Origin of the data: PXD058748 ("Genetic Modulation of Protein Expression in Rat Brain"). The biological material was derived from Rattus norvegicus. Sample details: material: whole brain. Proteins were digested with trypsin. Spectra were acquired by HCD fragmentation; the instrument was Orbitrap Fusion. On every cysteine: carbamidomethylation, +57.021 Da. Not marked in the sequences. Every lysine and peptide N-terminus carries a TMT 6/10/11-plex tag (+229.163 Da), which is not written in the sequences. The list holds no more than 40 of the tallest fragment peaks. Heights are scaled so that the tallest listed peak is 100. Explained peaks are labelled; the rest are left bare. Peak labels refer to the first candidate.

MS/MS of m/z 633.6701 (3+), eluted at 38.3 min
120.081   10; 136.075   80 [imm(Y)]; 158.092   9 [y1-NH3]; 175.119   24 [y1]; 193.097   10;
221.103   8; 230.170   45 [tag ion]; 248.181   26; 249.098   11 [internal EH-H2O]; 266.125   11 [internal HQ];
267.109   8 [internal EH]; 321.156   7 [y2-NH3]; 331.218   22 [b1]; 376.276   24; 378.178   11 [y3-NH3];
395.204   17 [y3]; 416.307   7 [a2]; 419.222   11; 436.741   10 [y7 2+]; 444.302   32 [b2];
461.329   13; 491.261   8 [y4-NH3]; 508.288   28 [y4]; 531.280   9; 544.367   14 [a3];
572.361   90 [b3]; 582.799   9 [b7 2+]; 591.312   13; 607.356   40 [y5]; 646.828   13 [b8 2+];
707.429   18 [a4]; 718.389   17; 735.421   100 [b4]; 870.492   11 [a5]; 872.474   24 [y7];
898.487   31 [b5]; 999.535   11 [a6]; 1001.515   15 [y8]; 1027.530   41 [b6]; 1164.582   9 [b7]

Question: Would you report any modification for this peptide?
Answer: No, none to report.

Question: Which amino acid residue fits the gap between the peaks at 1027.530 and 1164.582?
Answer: Here the gap is 137.052, a match for histidine (H) with its residue mass of 137.059.

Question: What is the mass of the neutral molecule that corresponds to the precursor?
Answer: It is 1897.988 Da, since (m/z − 1.00728) × 3 gives that value.

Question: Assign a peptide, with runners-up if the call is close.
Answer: TLQYYEHQVIGYR
P(correct): 99%